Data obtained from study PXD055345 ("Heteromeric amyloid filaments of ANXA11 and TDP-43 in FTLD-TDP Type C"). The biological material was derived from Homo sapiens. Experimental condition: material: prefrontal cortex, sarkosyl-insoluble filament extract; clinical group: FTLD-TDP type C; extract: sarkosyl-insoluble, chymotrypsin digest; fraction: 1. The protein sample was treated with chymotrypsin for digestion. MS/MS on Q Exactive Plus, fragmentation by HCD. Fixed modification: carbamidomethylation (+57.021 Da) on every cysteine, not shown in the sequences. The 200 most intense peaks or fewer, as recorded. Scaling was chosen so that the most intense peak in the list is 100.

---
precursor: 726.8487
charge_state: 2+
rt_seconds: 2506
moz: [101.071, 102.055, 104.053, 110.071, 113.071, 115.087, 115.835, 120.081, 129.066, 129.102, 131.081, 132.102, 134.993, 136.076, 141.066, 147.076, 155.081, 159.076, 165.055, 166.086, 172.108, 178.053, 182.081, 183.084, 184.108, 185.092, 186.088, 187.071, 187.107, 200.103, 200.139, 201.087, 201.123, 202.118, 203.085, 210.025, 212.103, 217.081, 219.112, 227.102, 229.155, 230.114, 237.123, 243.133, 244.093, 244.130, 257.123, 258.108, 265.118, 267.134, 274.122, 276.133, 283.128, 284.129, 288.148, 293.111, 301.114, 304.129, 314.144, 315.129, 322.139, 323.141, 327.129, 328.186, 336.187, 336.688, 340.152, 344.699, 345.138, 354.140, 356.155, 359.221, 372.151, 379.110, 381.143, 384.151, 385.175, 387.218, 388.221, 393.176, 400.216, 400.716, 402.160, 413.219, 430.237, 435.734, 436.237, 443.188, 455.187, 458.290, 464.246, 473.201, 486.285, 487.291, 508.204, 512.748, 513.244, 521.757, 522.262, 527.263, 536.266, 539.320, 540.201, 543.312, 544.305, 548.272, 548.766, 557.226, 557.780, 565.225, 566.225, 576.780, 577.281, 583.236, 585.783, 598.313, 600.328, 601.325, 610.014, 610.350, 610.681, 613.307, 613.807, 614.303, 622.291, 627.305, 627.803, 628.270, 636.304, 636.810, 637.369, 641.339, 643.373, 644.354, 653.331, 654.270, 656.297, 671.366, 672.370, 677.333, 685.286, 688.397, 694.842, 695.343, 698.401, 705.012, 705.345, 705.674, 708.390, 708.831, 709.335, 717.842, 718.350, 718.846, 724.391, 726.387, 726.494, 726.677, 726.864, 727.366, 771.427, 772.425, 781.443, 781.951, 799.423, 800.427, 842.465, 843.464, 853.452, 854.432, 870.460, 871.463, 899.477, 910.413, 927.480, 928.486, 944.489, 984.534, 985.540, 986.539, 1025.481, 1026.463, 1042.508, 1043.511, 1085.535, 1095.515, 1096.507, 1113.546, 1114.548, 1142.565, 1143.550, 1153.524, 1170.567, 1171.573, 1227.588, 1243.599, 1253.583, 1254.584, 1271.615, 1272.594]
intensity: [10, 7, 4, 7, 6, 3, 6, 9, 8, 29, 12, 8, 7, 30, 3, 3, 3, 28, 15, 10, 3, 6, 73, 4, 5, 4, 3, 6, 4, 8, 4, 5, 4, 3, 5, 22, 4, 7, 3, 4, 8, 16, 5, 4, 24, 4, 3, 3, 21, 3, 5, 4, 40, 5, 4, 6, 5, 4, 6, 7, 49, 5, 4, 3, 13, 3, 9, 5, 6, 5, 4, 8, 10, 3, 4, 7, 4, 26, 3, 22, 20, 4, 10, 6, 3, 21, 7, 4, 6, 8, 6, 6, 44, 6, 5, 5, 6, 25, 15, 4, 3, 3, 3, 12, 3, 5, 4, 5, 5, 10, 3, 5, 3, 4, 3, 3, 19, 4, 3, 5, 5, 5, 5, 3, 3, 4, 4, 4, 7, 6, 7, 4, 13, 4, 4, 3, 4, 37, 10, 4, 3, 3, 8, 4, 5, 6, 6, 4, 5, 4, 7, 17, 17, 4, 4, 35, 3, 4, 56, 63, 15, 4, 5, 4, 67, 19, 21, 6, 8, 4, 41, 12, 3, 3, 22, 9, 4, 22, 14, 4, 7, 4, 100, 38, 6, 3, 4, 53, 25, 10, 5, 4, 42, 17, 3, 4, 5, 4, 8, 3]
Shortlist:
* RMVVGGAQAGDAGTY	0.99
Elemental formula: C60H97N19O21S; Error: +0.1 ppm; Intensity explained: 63%; Cleavages seen: 13 of 14
Identified fragments: 182.081 y1; 283.128 y2; 340.152 y3; 583.236 y6; 654.270 y7; 288.148 b2; 387.218 b3; 486.285 b4; 543.312 b5; 600.328 b6; 671.366 b7; 336.187 b7(2+); 799.423 b8; 400.216 b8(2+); 870.460 b9; 435.734 b9(2+); 927.480 b10; 464.246 b10(2+); 1042.508 b11; 521.757 b11(2+); 1113.546 b12; 1170.567 b13; 585.783 b13(2+); 1271.615 b14; 265.118 y2-H2O; 322.139 y3-H2O; 393.176 y4-H2O; 508.204 y5-H2O; 565.225 y6-H2O; 1025.481 b11-NH3; 512.748 b11-H2O(2+); 513.244 b11-NH3(2+); 548.272 b12-H2O(2+); 548.766 b12-NH3(2+); 576.780 b13-H2O(2+); 627.305 b14-H2O(2+); 359.221 a3; 458.290 a4; 643.373 a7; 771.427 a8; 842.465 a9; 1142.565 a13; 717.842 prec-H2O(2+); 129.066 internal GA; 131.081 internal GT-CO; 141.066 internal GT-H2O; 159.076 internal GT; 172.108 internal AQ-CO; 186.088 internal GGA; 187.071 internal DA; 200.103 internal AQ; 212.103 internal AGT-H2O; 230.114 internal AGT; 244.093 internal AGD; 257.123 internal GAQ; 301.114 internal GDAG; 314.144 internal GGAQ; 315.129 internal AGDA; 345.138 internal DAGT; 372.151 internal QAGD; 101.071 immonium Q; 104.053 immonium M; 136.076 immonium Y; 183.084 y1 13C; 284.129 y2 13C; 323.141 y3-H2O 13C; 336.688 b7(2+) 13C; 388.221 b3 13C; 400.716 b8(2+) 13C; 436.237 b9(2+) 13C; 487.291 b4 13C; 522.262 b11(2+) 13C; 566.225 y6-H2O 13C; 577.281 b13-H2O(2+) 13C; 627.803 b14-H2O(2+) 13C; 672.370 b7 13C; 772.425 a8 13C; 800.427 b8 13C; 843.464 a9 13C; 871.463 b9 13C; 928.486 b10 13C; 1043.511 b11 13C; 1114.548 b12 13C; 1171.573 b13 13C